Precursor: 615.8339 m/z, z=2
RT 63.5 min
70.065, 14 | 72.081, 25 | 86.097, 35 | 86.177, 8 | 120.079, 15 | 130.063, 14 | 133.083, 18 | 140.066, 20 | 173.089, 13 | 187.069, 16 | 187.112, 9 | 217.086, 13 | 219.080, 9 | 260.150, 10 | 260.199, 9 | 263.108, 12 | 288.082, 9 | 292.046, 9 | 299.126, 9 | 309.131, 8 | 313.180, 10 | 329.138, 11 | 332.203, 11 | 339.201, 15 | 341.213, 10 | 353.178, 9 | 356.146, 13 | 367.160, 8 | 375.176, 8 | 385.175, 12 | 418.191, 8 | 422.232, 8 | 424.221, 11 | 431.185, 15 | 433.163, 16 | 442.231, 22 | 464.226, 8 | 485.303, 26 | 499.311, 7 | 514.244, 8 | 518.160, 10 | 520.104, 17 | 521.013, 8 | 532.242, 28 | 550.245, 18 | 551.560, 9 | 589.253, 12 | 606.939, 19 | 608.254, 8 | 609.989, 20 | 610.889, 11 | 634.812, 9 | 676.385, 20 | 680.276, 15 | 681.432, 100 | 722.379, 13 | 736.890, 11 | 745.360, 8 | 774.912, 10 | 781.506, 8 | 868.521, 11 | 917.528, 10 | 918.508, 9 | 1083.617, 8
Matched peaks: y2 at 260.199; y4 at 485.303; y6 at 681.432; y6(2+) at 341.213; y10 at 1083.617; b2 at 263.108; b5 at 550.245; b5-H2O at 532.242; Imm-P at 70.065; Imm-V at 72.081; Imm-L/I at 86.097; Imm-F at 120.079
Leading candidate: FDTSVPVPQIK
Reliability: 85%
Other candidates: something unlisted [15%]
Mods: none
Monoisotopic mass: 1229.6656 Da
Mass error: -10.0 ppm
Explained intensity: 33%
Measured neutral mass: 1229.653 Da
Order not fixed by the main ion series: T3-V5, P6-V7, P8-Q9, I10-K11

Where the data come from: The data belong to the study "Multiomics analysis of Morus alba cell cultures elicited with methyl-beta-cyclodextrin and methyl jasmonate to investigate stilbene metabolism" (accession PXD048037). Species sampled: Morus alba. Experimental condition: material: suspension culture cells; extract: total protein, phenol extraction, tryptic digest. Cleavage enzyme: trypsin. The measurements used 6550 iFunnel Q-TOF LC/MS as the mass spectrometer and CID for fragmentation.